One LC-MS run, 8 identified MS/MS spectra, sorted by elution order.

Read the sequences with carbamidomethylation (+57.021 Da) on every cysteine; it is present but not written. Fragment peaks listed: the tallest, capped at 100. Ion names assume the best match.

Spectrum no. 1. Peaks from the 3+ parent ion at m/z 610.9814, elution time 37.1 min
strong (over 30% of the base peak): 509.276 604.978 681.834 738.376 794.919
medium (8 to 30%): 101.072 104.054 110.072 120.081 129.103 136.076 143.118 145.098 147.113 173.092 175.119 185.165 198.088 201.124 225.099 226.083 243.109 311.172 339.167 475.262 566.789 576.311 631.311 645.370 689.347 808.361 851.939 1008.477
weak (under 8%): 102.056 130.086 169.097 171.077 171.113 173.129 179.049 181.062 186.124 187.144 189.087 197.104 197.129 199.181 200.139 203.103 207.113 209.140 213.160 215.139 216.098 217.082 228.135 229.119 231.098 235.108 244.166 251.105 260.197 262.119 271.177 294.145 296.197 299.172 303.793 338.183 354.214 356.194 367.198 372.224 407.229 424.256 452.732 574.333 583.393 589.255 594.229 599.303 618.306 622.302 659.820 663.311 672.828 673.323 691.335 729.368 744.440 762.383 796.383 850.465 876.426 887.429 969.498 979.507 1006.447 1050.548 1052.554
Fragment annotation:
* 175.119 = y1 +R
* 576.311 = y5
* 691.335 = y6 +D
* 452.732 = y8++ +GR
* 509.276 = y9++ +L
* 566.789 = y10++ +D
* 631.311 = y11++ +E
* 681.834 = y12++ +T
* 738.376 = y13++ +L
* 794.919 = y14++ +L
* 851.939 = y15++ +N
* 243.109 = b2 +QN
* 356.194 = b3 +L
* 673.323 = y6-H2O
* 887.429 = y8-NH3
* 622.302 = y11-H2O++
* 672.828 = y12-H2O++
* 729.368 = y13-H2O++
* 225.099 = b2-H2O
* 226.083 = b2-NH3
* 338.183 = b3-H2O
* 339.167 = b3-NH3
* 796.383 = b7-H2O
* 101.072 = a1
* 604.978 = precursor-H2O+++
* 143.118 = internal LG-CO
* 171.113 = internal LG
* 187.144 = internal LT-CO
* 197.129 = internal LT-H2O
* 198.088 = internal QS-H2O
* 200.139 = internal NL-CO
* 201.124 = internal DL-CO
* 203.103 = internal TE-CO
* 215.139 = internal LT
* 216.098 = internal QS
* 228.135 = internal NL
* 229.119 = internal DL
* 231.098 = internal TE
* 102.056 = imm(E)
Peptide: QNLLTEDLGRDQSSVR (99%)
Share of listed intensity explained: 58% | Bond coverage: 11 of 15 | Protein: Spectrin beta chain (LOC116290061, A0A6P8HCV3) | Location: 1870-1885 | Observed mass: 1829.922 Da

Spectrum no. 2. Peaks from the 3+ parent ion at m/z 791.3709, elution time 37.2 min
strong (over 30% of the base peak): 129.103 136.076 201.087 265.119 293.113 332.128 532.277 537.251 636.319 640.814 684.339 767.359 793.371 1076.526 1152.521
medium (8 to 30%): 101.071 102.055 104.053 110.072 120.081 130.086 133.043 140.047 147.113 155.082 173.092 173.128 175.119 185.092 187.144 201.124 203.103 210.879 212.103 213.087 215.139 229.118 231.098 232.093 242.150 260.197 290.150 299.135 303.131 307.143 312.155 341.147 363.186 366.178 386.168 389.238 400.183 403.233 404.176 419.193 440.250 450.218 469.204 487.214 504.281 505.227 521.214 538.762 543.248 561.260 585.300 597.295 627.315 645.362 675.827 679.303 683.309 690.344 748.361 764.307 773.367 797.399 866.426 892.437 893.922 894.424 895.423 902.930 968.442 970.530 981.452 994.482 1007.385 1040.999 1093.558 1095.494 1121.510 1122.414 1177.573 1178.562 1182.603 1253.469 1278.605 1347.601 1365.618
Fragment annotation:
* 147.113 = y1 +K
* 363.186 = y3 +SE
* 450.218 = y4 +S
* 537.251 = y5 +S
* 636.319 = y6 +V
* 767.359 = y7 +M
* 866.426 = y8 +V
* 981.452 = y9 +D
* 1095.494 = y10 +N
* 1152.521 = y11 +G
* 1365.618 = y13 +NV
* 683.309 = y13++
* 293.113 = b2 +YE
* 892.437 = b7
* 1121.510 = b9 +DN
* 561.260 = b9++
* 129.103 = y1-H2O
* 130.086 = y1-NH3
* 173.092 = y3-H2O++
* 265.119 = a2
* 386.168 = internal DNVG
* 101.071 = imm(Q)
* 102.055 = imm(E)
* 104.053 = imm(M)
* 136.076 = imm(Y)
Peptide: YELTKQEDNVGNDVMVSSSEK (99%)
Share of listed intensity explained: 34% | Bond coverage: 14 of 20 | Protein: Endothelin-converting enzyme 1-like (LOC116288204, A0A6P8HDV5) | Location: 6-26 | Observed mass: 2371.091 Da

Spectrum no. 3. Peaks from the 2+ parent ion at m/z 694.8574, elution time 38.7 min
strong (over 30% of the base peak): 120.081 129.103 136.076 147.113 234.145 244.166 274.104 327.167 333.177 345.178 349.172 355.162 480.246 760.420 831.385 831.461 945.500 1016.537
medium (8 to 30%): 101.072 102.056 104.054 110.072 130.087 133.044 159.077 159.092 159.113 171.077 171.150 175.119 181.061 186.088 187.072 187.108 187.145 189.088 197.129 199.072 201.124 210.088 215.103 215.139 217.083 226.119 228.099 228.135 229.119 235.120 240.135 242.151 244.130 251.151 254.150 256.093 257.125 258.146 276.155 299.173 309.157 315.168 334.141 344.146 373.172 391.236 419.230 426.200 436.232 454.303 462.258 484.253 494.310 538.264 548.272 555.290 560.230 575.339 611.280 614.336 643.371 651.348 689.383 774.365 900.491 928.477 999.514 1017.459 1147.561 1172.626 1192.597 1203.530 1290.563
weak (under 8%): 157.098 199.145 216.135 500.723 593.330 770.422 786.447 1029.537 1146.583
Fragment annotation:
* 147.113 = y1 +K
* 234.145 = y2 +S
* 349.172 = y3 +D
* 462.258 = y4 +I
* 575.339 = y5 +L
* 689.383 = y6 +N
* 760.420 = y7 +A
* 831.461 = y8 +A
* 945.500 = y9 +N
* 1016.537 = y10 +A
* 1172.626 = y12 +GV
* 217.083 = b2 +ES
* 274.104 = b3 +G
* 373.172 = b4 +V
* 129.103 = y1-H2O
* 130.087 = y1-NH3
* 216.135 = y2-H2O
* 928.477 = y9-NH3
* 999.514 = y10-NH3
* 199.072 = b2-H2O
* 256.093 = b3-H2O
* 355.162 = b4-H2O
* 426.200 = b5-H2O
* 611.280 = b7-H2O
* 102.056 = a1
* 189.088 = a2
* 345.178 = a4
* 226.119 = internal SGV-H2O
* 228.135 = internal GVA
* 244.130 = internal SGV
* 257.125 = internal ANA
* 299.173 = internal ANL
* 315.168 = internal SGVA
Peptide: ESGVANAANLIDSK (99%)
Share of listed intensity explained: 45% | Bond coverage: 12 of 13 | Protein: Uncharacterized protein LOC116303982 (LOC116303982, A0A6P8IRA4) | Location: 103-116 | Observed mass: 1387.700 Da

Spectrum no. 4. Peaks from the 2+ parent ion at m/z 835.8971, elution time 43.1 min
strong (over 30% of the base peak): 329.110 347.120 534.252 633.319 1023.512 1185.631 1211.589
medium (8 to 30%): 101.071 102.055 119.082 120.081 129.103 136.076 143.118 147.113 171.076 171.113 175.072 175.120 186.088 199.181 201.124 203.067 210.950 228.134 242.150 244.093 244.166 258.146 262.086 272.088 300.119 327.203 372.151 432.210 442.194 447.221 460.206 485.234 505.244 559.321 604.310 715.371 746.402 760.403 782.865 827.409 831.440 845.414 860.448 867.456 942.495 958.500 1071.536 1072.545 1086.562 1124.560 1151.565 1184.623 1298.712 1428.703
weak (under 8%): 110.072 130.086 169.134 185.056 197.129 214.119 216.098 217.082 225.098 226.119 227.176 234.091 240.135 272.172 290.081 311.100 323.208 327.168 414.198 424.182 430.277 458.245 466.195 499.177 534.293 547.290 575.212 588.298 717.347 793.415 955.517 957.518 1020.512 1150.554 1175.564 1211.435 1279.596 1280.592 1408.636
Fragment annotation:
* 147.113 = y1 +K
* 447.221 = y4 +GNE
* 534.252 = y5 +S
* 633.319 = y6 +V
* 746.402 = y7 +I
* 860.448 = y8 +N
* 1023.512 = y9 +Y
* 1124.560 = y10 +T
* 1211.589 = y11 +S
* 203.067 = b2 +DS
* 347.120 = b4 +SG
* 460.206 = b5 +I
* 129.103 = y1-H2O
* 130.086 = y1-NH3
* 258.146 = y2-H2O
* 185.056 = b2-H2O
* 272.088 = b3-H2O
* 329.110 = b4-H2O
* 442.194 = b5-H2O
* 175.072 = a2
* 432.210 = a5
* 327.203 = internal NIV
* 466.195 = internal STYN
* 102.055 = imm(E)
* 136.076 = imm(Y)
Peptide: DSSGISTYNIVSGNEK (99%)
Share of listed intensity explained: 43% | Bond coverage: 11 of 15 | Protein: Protocadherin-like protein (LOC116305706, A0A6P8J133) | Location: 161-176 | Observed mass: 1669.780 Da

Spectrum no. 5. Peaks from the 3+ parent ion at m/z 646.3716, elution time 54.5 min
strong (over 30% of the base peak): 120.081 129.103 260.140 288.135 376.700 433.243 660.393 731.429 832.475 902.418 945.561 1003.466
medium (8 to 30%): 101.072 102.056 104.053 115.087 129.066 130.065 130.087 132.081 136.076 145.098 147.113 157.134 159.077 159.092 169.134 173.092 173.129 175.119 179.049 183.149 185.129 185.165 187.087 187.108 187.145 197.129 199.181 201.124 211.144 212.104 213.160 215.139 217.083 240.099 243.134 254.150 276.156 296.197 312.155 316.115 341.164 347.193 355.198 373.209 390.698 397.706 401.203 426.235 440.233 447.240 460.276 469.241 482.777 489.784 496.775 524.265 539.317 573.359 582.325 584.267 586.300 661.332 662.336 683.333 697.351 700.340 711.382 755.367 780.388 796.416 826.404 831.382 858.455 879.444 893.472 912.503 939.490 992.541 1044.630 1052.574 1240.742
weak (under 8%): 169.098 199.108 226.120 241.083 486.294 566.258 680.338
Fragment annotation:
* 147.113 = y1 +K
* 276.156 = y2 +E
* 347.193 = y3 +A
* 460.276 = y4 +L
* 573.359 = y5 +I
* 660.393 = y6 +S
* 731.429 = y7 +A
* 832.475 = y8 +T
* 945.561 = y9 +L
* 1044.630 = y10 +V
* 1240.742 = y12 +PV
* 912.503 = y17++
* 211.144 = b2 +IP
* 582.325 = b5 +ENK
* 697.351 = b6 +D
* 397.706 = b7++ +P
* 893.472 = b8 +V
* 447.240 = b8++
* 992.541 = b9 +V
* 496.775 = b9++
* 129.103 = y1-H2O
* 130.087 = y1-NH3
* 183.149 = a2
* 296.197 = internal PVV
* 312.155 = internal DPV
* 373.209 = internal LTAS
* 469.241 = internal PENK
* 584.267 = internal PENKD
* 102.056 = imm(E)
Peptide: IPENKDPVVLTASILAEK (99%)
Share of listed intensity explained: 32% | Bond coverage: 15 of 17 | Protein: Heat shock 70 kDa protein 4-like isoform X1 (LOC116299018, A0A6P8I4K5) | Location: 757-774 | Observed mass: 1936.093 Da
Looks chimeric with: TWTAMNTYFR, charge 2, m/z 645.80; its peaks: y1 175.119, b2 288.135, y4 586.300, y5 700.340, y6 831.382, y7 902.418, y8 1003.466

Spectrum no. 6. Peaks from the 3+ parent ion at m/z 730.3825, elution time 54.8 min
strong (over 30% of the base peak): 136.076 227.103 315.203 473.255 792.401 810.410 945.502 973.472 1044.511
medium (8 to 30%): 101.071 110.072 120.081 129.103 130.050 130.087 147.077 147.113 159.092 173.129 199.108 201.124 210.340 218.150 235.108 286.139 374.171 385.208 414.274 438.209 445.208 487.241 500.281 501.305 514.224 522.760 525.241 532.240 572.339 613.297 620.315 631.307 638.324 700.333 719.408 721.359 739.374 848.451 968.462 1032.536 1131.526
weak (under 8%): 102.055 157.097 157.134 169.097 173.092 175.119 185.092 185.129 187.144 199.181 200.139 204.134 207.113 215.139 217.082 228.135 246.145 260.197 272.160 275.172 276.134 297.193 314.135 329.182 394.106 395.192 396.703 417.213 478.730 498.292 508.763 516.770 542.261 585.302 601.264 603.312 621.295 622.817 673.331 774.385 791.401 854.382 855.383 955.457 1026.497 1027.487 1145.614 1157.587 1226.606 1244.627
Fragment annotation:
* 147.113 = y1 +K
* 218.150 = y2 +A
* 315.203 = y3 +P
* 414.274 = y4 +V
* 501.305 = y5 +S
* 572.339 = y6 +A
* 719.408 = y7 +F
* 848.451 = y8 +E
* 945.502 = y9 +P
* 473.255 = y9++
* 1032.536 = y10 +S
* 516.770 = y10++
* 1145.614 = y11 +L
* 438.209 = b4
* 525.241 = b5 +S
* 638.324 = b6 +L
* 739.374 = b7 +T
* 810.410 = b8 +A
* 973.472 = b9 +Y
* 487.241 = b9++
* 1044.511 = b10 +A
* 522.760 = b10++
* 1157.587 = b11 +L
* 1244.627 = b12 +S
* 622.817 = b12++
* 129.103 = y1-H2O
* 130.087 = y1-NH3
* 200.139 = y2-H2O
* 201.124 = y2-NH3
* 297.193 = y3-H2O
* 620.315 = b6-H2O
* 621.295 = b6-NH3
* 721.359 = b7-H2O
* 792.401 = b8-H2O
* 396.703 = b8-H2O++
* 955.457 = b9-H2O
* 478.730 = b9-NH3++
* 1026.497 = b10-H2O
* 1027.487 = b10-NH3
* 1226.606 = b12-H2O
* 157.097 = internal SP-CO
* 157.134 = internal AL-CO
* 169.097 = internal PA
* 173.092 = internal TA
* 185.092 = internal SP
* 185.129 = internal AL
* 187.144 = internal LT-CO
* 199.108 = internal PE-CO
* 207.113 = internal AY-CO
* 215.139 = internal LT
* 227.103 = internal PE
* 235.108 = internal AY
* 272.160 = internal ALS
* 314.135 = internal SPE
* 374.171 = internal PEF
* 445.208 = internal PEFA
* 532.240 = internal PEFAS
* 631.307 = internal PEFASV
* 102.055 = imm(E)
* 110.072 = imm(H)
* 120.081 = imm(F)
* 136.076 = imm(Y)
Peptide: NSVHSLTAYALSPEFASVPAK (99%)
Share of listed intensity explained: 79% | Bond coverage: 17 of 20 | Protein: Talin-2-like (LOC116304195, A0A6P8IU60) | Location: 1588-1608 | Observed mass: 2188.126 Da

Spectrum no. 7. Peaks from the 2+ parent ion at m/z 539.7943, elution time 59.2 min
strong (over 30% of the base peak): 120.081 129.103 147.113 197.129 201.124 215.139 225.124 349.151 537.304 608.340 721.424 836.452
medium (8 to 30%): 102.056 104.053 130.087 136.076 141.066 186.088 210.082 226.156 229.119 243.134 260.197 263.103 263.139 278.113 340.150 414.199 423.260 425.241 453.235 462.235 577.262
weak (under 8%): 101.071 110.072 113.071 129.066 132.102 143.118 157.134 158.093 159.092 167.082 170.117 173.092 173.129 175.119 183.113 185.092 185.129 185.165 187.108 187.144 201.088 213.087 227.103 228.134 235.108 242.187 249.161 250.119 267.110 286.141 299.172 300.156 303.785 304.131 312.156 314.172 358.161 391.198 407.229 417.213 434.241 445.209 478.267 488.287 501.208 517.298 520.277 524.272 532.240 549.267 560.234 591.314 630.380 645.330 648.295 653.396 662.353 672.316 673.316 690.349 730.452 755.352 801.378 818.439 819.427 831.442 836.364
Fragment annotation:
* 147.113 = y1 +K
* 260.197 = y2 +L
* 423.260 = y3 +Y
* 537.304 = y4 +N
* 608.340 = y5 +A
* 721.424 = y6 +L
* 836.452 = y7 +D
* 243.134 = b2 +EL
* 358.161 = b3 +D
* 129.103 = y1-H2O
* 130.087 = y1-NH3
* 242.187 = y2-H2O
* 520.277 = y4-NH3
* 591.314 = y5-NH3
* 818.439 = y7-H2O
* 819.427 = y7-NH3
* 225.124 = b2-H2O
* 340.150 = b3-H2O
* 453.235 = b4-H2O
* 524.272 = b5-H2O
* 801.378 = b7-H2O
* 102.056 = a1
* 215.139 = a2
* 157.134 = internal LA-CO
* 158.093 = internal AN-CO
* 185.129 = internal LA
* 186.088 = internal AN
* 201.124 = internal LD-CO
* 229.119 = internal LD
* 250.119 = internal NY-CO
* 278.113 = internal NY
* 299.172 = internal LAN
* 300.156 = internal DLA
* 349.151 = internal ANY
* 391.198 = internal NYL
* 414.199 = internal DLAN
* 462.235 = internal LANY
* 136.076 = imm(Y)
Peptide: ELDLANYLK (99%)
Share of listed intensity explained: 65% | Bond coverage: 7 of 8 | Protein: Nucleotide pyrophosphatase/phosphodiesterase-like (LOC116297280, A0A6P8I8D9) | Location: 59-67 | Observed mass: 1077.574 Da

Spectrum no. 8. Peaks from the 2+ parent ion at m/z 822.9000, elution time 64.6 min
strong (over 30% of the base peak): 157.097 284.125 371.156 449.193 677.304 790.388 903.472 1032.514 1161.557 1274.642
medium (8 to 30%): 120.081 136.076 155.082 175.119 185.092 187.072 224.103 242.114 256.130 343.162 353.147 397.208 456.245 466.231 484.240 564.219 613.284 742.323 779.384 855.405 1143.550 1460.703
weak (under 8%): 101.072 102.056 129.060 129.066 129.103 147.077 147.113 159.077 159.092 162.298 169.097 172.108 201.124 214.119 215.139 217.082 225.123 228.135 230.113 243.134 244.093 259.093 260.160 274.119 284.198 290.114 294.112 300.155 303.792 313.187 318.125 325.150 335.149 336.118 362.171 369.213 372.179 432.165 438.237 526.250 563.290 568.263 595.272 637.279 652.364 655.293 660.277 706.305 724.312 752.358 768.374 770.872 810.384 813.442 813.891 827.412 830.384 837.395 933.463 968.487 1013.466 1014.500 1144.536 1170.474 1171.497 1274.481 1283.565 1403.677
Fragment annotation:
* 175.119 = y1 +R
* 335.149 = y2 +C
* 449.193 = y3 +N
* 564.219 = y4 +D
* 677.304 = y5 +L
* 790.388 = y6 +I
* 903.472 = y7 +L
* 1032.514 = y8 +E
* 1161.557 = y9 +E
* 1274.642 = y10 +I
* 1403.677 = y11 +E
* 1460.703 = y12 +G
* 779.384 = y13++ +P
* 185.092 = b2 +SP
* 242.114 = b3 +G
* 371.156 = b4 +E
* 484.240 = b5 +I
* 613.284 = b6 +E
* 742.323 = b7 +E
* 855.405 = b8 +L
* 968.487 = b9 +I
* 318.125 = y2-NH3
* 432.165 = y3-NH3
* 660.277 = y5-NH3
* 1014.500 = y8-H2O
* 1143.550 = y9-H2O
* 1144.536 = y9-NH3
* 770.872 = y13-NH3++
* 224.103 = b3-H2O
* 353.147 = b4-H2O
* 466.231 = b5-H2O
* 595.272 = b6-H2O
* 724.312 = b7-H2O
* 837.395 = b8-H2O
* 157.097 = a2
* 214.119 = a3
* 343.162 = a4
* 456.245 = a5
* 827.412 = a8
* 813.891 = precursor-H2O++
* 155.082 = internal PG
* 159.077 = internal GE-CO
* 187.072 = internal GE
* 215.139 = internal EI-CO
* 225.123 = internal EI-H2O
* 243.134 = internal EI
* 259.093 = internal EE
* 284.125 = internal PGE
* 300.155 = internal GEI
* 372.179 = internal EIE
* 397.208 = internal PGEI
* 526.250 = internal PGEIE
* 655.293 = internal PGEIEE
* 102.056 = imm(E)
Peptide: SPGEIEELILDNCR (99%)
Share of listed intensity explained: 84% | Bond coverage: 13 of 13 | Protein: Acidic leucine-rich nuclear phosphoprotein 32 family member B-like (LOC116288169, A0A6P8HDY6) | Location: 13-26 | Observed mass: 1643.785 Da

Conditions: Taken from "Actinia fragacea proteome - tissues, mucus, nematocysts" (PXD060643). This one is from Actinia fragacea. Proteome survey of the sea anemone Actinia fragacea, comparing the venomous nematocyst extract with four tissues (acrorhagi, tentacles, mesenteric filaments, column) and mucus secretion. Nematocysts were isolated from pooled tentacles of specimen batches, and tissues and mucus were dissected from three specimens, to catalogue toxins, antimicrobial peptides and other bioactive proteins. Experimental condition: extract: SDT buffer protein extract, trypsin digest. The digestion used trypsin. Acquisition details: instrument Q Exactive HF, fragmentation HCD.